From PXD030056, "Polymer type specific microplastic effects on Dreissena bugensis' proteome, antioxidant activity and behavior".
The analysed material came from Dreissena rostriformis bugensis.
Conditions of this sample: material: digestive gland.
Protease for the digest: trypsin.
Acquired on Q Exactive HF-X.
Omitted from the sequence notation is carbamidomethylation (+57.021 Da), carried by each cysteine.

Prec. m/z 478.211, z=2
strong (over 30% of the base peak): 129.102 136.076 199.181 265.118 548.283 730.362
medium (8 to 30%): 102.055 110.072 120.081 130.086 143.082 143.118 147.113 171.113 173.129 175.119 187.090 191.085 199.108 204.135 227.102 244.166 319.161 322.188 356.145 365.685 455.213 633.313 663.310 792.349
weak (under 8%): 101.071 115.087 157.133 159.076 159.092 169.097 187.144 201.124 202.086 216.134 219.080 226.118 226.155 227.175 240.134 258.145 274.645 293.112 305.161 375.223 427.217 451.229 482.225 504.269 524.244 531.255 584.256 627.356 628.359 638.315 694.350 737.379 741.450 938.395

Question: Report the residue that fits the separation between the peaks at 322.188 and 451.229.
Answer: A difference of 129.041 is observed; it matches glutamate (E), residue mass 129.043.

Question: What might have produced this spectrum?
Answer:
* YEDPEFR	very high

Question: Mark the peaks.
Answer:
175.119 y1+
322.188 y2+
451.229 y3+
548.283 y4+
274.645 y4++
663.310 y5+
792.349 y6+
293.112 b2+
305.161 y2-NH3+
531.255 y4-NH3+
265.118 a2+
102.055 immonium E
120.081 immonium F
136.076 immonium Y

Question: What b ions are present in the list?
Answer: b2.

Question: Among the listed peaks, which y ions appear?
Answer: y1, y2, y3, y4, y5 and y6.

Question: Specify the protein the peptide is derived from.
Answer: Phytanoyl-CoA dioxygenase (DPMN_145385, A0A9D4F5X2, Dreissena polymorpha), residues 15 to 21.

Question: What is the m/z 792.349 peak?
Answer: m/z 792.349, ion y6+, the last 6 residues (EDPEFR), charge 1+.